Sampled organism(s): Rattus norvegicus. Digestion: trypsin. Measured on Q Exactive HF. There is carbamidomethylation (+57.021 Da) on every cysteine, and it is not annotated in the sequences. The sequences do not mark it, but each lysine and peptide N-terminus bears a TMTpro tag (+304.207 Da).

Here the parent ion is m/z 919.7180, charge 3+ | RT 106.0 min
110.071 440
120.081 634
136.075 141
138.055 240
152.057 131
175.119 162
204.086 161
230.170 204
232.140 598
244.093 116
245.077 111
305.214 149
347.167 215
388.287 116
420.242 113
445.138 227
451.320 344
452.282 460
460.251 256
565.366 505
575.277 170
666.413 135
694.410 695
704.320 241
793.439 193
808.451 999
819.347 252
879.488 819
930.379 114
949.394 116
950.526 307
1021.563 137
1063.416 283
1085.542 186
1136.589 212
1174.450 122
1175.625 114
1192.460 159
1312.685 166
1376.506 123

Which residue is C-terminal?
R (arginine).

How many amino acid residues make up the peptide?
Number of residues: 21.

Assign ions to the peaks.
mz,ion
175.12,y1 +R
232.14,y2 +G
347.17,y3 +D
460.25,y4 +I
575.28,y5 +D
704.32,y6 +E
819.35,y7 +D
1063.42,y9 +DE
1192.46,y10 +E
452.28,b1 +F
565.37,b2 +L
694.41,b3 +E
808.45,b4 +N
879.49,b5 +A
950.53,b6 +A
1021.56,b7 +A
1136.59,b8 +D
930.38,y8-H2O
1174.45,y10-H2O
1376.51,y12-H3PO4
666.41,a3
244.09,int(EN)
245.08,int(DE)
120.08,immonium F
305.21,whole tag

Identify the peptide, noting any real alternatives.
FLENAAADFS(+79.97)DEDEDEDIDGR [firm, 99%]

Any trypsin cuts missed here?
Missed cleavages: none.

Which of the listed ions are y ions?
y1, y2, y3, y4, y5, y6, y7, y9 and y10.

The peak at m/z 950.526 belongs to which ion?
m/z 950.526, ion b6, the first 6 residues (FLENAA), charge 1+.

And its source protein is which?
Striatin (Strn, P70483), residues 236 to 256 (other genes whose proteins hold it: 1).